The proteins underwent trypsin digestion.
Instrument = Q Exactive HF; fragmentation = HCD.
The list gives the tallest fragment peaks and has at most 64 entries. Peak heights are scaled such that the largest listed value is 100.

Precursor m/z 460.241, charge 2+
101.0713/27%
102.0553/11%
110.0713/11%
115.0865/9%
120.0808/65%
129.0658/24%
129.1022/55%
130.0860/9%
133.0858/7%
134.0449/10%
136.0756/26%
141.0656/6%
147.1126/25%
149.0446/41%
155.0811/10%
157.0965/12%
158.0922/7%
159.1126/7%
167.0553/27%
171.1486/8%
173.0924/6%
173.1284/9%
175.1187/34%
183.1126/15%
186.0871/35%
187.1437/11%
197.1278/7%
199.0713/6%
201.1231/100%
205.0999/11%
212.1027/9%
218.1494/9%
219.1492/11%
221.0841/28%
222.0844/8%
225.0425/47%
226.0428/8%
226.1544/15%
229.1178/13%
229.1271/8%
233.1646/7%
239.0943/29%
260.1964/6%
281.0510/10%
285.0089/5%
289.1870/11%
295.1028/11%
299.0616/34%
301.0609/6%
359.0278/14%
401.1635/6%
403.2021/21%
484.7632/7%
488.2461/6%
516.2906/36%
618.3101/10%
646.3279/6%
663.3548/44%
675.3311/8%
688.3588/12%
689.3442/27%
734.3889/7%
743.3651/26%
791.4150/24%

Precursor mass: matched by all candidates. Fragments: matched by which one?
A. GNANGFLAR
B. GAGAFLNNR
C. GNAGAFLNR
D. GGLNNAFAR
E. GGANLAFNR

Answer: B
Ion types: b and y; matched: 1 for A, 8 for B, 1 for C, 1 for D and 3 for E.

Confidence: 99%
Marked peaks:
101.0713  a2
120.0808  imm(F)
129.0658  b2
158.0922  a3
175.1187  y1
186.0871  b3
403.2021  y3
516.2906  y4
646.3279  y5-17
663.3548  y5
734.3889  y6
791.4150  y7